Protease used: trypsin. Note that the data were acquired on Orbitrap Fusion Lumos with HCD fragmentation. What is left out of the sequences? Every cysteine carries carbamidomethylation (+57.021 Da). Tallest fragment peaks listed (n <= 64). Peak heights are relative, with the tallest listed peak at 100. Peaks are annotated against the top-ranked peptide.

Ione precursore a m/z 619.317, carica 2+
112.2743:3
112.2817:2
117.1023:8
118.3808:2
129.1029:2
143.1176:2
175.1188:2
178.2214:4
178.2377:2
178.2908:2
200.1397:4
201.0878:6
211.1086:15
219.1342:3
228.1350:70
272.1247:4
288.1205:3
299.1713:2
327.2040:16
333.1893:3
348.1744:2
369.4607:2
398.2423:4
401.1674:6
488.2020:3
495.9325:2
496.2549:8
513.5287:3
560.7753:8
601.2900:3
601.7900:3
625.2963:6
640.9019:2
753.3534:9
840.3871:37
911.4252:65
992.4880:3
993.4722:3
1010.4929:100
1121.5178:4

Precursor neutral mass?
A neutral mass of 1236.619 Da follows from (m/z − 1.00728) × 2.

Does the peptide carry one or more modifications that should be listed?
No reportable modification.

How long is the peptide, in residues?
Number of residues: 11.

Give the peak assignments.
175.1188 y1+ +R, 333.1893 y3+ +SA, 496.2549 y4+ +Y, 625.2963 y5+ +E, 753.3534 y6+ +Q, 840.3871 y7+ +S, 911.4252 y8+ +A, 1010.4929 y9+ +V, 228.1350 b2+ +VQ, 327.2040 b3+ +V, 398.2423 b4+ +A, 993.4722 y9-NH3+, 1121.5178 y10-NH3+, 560.7753 y10-H2O++, 211.1086 b2-NH3+, 200.1397 a2+, 299.1713 internal QVA

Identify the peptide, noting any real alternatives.
VQVASQEYSAR
Match confidence: 99%

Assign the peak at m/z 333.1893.
m/z 333.1893 corresponds to y3+, i.e. the last 3 residues (SAR), charge 1+.

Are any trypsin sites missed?
No missed cleavages.

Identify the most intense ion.
At m/z 1010.4929: y9+, corresponding to the last 9 residues (VASQEYSAR), charge 1+.

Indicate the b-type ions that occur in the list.
b2, b3 and b4.